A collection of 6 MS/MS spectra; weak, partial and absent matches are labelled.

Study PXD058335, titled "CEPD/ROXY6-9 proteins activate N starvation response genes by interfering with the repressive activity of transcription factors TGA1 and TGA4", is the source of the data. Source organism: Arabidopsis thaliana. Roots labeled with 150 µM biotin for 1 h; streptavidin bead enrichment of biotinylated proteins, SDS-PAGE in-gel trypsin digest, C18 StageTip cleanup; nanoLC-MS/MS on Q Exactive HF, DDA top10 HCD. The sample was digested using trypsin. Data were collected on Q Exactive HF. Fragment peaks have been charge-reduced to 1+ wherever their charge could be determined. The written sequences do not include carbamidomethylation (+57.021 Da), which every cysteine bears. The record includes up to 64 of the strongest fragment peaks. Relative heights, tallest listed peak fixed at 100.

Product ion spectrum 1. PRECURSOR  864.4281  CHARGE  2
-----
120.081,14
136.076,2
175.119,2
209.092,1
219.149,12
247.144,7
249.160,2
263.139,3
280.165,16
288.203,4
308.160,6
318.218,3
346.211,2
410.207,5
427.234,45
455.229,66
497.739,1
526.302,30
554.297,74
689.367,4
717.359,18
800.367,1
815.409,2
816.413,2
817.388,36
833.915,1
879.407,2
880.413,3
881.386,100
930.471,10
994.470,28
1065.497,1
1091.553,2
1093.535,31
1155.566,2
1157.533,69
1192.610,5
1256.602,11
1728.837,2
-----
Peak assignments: 120.081 [immonium F]; 136.076 [immonium Y]; 175.119 [y1]; 209.092 [b2-NH3]; 219.149 [int VF-CO]; 247.144 [int VF]; 263.139 [int VY]; 288.203 [y2]; 308.160 [b3-NH3]; 346.211 [int VFV]; 410.207 [int FVY]; 455.229 [b4-NH3]; 497.739 [y8++]; 554.297 [b5-NH3]; 717.359 [b6-NH3]; 817.388 [y7-CH4SO]; 881.386 [y7]; 930.471 [y8-CH4SO]; 994.470 [y8]; 1093.535 [y9-CH4SO]; 1157.533 [y9]; 1192.610 [y10-CH4SO]; 1256.602 [y10]
Top candidate: QPVFVYIPM(diox)M(ox)GELR - 0.40

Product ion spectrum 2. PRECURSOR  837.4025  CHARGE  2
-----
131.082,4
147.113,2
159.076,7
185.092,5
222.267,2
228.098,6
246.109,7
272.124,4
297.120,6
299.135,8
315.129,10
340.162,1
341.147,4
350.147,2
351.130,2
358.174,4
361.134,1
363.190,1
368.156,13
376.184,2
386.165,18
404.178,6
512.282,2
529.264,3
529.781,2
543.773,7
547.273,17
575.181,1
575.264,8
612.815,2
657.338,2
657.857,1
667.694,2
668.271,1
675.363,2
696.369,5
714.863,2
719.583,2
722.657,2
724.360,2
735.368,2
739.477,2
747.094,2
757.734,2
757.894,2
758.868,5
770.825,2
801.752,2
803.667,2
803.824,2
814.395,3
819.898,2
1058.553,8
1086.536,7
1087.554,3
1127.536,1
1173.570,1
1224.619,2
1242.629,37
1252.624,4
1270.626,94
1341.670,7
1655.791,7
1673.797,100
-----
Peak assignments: 131.082 [a2]; 147.113 [y1]; 159.076 [b2]; 185.092 [int PS]; 228.098 [b3-H2O]; 246.109 [b3]; 272.124 [int PSS]; 315.129 [b4-H2O]; 363.190 [y3]; 376.184 [a5]; 386.165 [b5-H2O]; 404.178 [b5]; 512.282 [int PSQAK]; 529.264 [y5-H2O]; 529.781 [y10++]; 547.273 [y5]; 675.363 [y6]; 714.863 [y14++]; 1058.553 [y10]; 1127.536 [b12]; 1173.570 [y11]; 1252.624 [y12-H2O]; 1270.626 [y12]; 1341.670 [y13]; 1673.797 [precursor]
Top candidate: SASSAPS(fo)PSQAKPSSEK - 0.45 or SASSAPSPS(fo)QAKPSSEK - 0.40

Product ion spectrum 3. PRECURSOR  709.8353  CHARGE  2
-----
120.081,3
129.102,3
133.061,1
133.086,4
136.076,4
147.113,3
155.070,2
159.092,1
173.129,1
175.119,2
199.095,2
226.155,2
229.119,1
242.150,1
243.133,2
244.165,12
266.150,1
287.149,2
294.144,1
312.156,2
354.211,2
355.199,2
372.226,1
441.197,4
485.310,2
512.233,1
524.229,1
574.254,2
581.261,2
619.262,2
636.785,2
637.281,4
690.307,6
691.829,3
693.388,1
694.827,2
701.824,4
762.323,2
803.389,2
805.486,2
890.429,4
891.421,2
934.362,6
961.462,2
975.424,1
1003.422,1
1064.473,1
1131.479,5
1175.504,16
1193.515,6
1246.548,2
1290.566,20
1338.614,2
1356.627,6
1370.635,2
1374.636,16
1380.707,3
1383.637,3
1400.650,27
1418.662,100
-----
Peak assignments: 120.081 [immonium F]; 129.102 [y1-H2O]; 147.113 [y1]; 226.155 [y2-H2O]; 242.150 [b3]; 244.165 [y2]; 354.211 [y3-H2O]; 355.199 [y3-NH3]; 372.226 [y3]; 485.310 [y4]; 934.362 [b9]; 1175.504 [b11]; 1418.662 [precursor]
Top candidate: AGISTGFFDLQPK with a calcium ion in place of two protons (+37.947 Da); the site is not settled - 0.40

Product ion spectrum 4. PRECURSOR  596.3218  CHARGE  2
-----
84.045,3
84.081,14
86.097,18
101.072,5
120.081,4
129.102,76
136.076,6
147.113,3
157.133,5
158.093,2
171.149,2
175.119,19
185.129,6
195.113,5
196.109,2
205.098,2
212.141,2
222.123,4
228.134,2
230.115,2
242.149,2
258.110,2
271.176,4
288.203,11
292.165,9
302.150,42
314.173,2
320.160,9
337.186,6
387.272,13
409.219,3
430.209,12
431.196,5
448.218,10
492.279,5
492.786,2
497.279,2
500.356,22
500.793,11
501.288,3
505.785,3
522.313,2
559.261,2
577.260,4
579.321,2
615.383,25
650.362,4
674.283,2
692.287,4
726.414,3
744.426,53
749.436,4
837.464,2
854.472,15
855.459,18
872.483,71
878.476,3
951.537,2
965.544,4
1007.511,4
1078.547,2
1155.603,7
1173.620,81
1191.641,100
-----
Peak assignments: 84.045 [immonium E-H2O]; 84.081 [immonium K-NH3]; 86.097 [immonium L/I]; 101.072 [immonium Q]; 136.076 [immonium Y]; 158.093 [y1-NH3]; 175.119 [y1]; 230.115 [int QE-CO]; 258.110 [int QE]; 271.176 [y2-NH3]; 288.203 [y2]; 292.165 [a2]; 302.150 [b2-H2O]; 320.160 [b2]; 387.272 [y3]; 430.209 [b3-H2O]; 431.196 [b3-NH3]; 448.218 [b3]; 492.279 [y8-NH3++]; 500.356 [y4]; 500.793 [y8++]; 577.260 [b4]; 615.383 [y5]; 674.283 [b5-H2O]; 692.287 [b5]; 726.414 [y6-H2O]; 744.426 [y6]; 854.472 [y7-H2O]; 855.459 [y7-NH3]; 872.483 [y7]; 1191.641 [precursor]
Top candidate: (fo)-YKQEDIVLR - 0.90
Bonds covered: 8 of 8
Stretches of unproven order: none

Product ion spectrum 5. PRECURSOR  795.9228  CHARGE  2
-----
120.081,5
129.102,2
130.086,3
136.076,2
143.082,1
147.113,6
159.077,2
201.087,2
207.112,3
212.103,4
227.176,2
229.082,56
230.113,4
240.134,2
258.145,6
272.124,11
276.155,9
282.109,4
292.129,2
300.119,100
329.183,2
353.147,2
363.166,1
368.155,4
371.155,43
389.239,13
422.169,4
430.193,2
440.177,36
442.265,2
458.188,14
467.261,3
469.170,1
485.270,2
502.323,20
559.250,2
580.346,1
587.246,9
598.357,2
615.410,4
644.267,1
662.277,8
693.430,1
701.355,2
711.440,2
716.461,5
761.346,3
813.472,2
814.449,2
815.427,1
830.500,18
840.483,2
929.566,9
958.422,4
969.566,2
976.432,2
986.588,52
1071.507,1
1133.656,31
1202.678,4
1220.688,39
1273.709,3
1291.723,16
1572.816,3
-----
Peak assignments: 120.081 [immonium F]; 129.102 [y1-H2O]; 130.086 [y1-NH3]; 143.082 [int AA]; 147.113 [y1]; 159.077 [int AS]; 201.087 [a2]; 212.103 [int AAS-H2O]; 227.176 [int IL]; 229.082 [b2]; 230.113 [int AAS]; 258.145 [y2-H2O]; 272.124 [a3]; 276.155 [y2]; 282.109 [b3-H2O]; 292.129 [int SFG]; 300.119 [b3]; 329.183 [int NTI]; 353.147 [b4-H2O]; 363.166 [int ASFG]; 371.155 [b4]; 389.239 [y3]; 430.193 [a5]; 440.177 [b5-H2O]; 442.265 [int NTIL]; 458.188 [b5]; 502.323 [y4]; 587.246 [b6-H2O]; 615.410 [y5]; 644.267 [b7-H2O]; 662.277 [b7]; 716.461 [y6]; 761.346 [b8]; 813.472 [y7-NH3]; 830.500 [y7]; 929.566 [y8]; 958.422 [b10-H2O]; 969.566 [y9-NH3]; 976.432 [b10]; 986.588 [y9]; 1071.507 [b11-H2O]; 1133.656 [y10]; 1202.678 [y11-H2O]; 1220.688 [y11]; 1273.709 [y12-H2O]; 1291.723 [y12]
Top candidate: (fo)-EAAASFGVNTILLEK - 0.90
Bonds covered: 13 of 14
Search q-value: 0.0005
Stretches of unproven order: E1-A2

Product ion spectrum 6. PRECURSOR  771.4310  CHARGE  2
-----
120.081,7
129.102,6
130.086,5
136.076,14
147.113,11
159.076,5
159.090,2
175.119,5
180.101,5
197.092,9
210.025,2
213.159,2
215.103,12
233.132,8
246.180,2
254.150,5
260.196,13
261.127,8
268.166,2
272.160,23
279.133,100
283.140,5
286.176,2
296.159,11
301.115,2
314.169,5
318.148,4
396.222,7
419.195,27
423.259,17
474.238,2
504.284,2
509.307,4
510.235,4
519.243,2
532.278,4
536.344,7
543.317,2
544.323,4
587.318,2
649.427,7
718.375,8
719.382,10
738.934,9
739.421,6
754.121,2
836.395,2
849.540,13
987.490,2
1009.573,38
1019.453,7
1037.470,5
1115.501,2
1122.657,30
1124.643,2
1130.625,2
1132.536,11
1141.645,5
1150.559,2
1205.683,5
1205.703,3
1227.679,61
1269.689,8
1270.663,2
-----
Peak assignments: 129.102 [y1-H2O]; 130.086 [y1-NH3]; 136.076 [immonium Y]; 147.113 [y1]; 159.076 [b2]; 254.150 [b3-H2O]; 260.196 [y2]; 272.160 [b3]; 318.148 [int GLM(ox)]; 419.195 [b4]; 423.259 [y3]; 474.238 [int ICSL]; 504.284 [a5]; 532.278 [b5]; 536.344 [y4]; 649.427 [y5]; 849.540 [y7]; 987.490 [b9-H2O]; 1009.573 [y8]; 1122.657 [y9]; 1269.689 [y10]
Top candidate: TGLM(ox)ICSLLLYLK isolated at M+1 - 0.99
Bonds covered: 10 of 12
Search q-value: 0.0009
Stretches of unproven order: T1-G2, S7-L8